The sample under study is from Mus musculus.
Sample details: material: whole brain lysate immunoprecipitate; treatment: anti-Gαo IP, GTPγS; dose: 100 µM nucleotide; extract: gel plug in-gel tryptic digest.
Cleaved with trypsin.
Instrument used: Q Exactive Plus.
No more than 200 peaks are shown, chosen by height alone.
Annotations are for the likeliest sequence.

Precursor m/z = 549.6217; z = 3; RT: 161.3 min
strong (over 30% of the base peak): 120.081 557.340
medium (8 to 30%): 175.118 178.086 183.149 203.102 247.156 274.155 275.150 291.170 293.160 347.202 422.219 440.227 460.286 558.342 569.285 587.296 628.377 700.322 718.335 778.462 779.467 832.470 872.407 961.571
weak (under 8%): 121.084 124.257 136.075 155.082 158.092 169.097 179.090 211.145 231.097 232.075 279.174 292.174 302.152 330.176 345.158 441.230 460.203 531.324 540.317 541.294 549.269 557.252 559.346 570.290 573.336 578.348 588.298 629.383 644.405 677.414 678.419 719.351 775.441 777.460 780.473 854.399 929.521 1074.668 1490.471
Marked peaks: 120.081 is immonium F; 121.084 is immonium F M+1; 155.082 is internal PG; 158.092 is y1-NH3; 169.097 is internal AP; 175.118 is y1; 183.149 is internal PL-CO; 211.145 is internal PL; 275.150 is b2-H2O; 279.174 is y5 2+; 293.160 is b2; 302.152 is internal PGF; 330.176 is y3-NH3; 347.202 is y3; 422.219 is b3-H2O; 440.227 is b3; 441.230 is b3 M+1; 460.286 is y4; 540.317 is y5-NH3; 557.340 is y5; 558.342 is y5 M+1; 559.346 is y5 M+2; 569.285 is b4-H2O; 570.290 is b4-H2O M+1; 587.296 is b4; 588.298 is b4 M+1; 628.377 is y6; 629.383 is y6 M+1; 700.322 is b5-H2O; 718.335 is b5; 775.441 is y7; 832.470 is y8; 854.399 is b7-H2O; 872.407 is b7; 929.521 is y9
Leading candidate: [Acetyl]-LHFFMPGFAPLTAR (0.90)
Modifications: acetylation on the N-terminus | Bond coverage: 11 of 13 | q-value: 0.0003 | Stretches of unproven order: L1-H2, T12-A13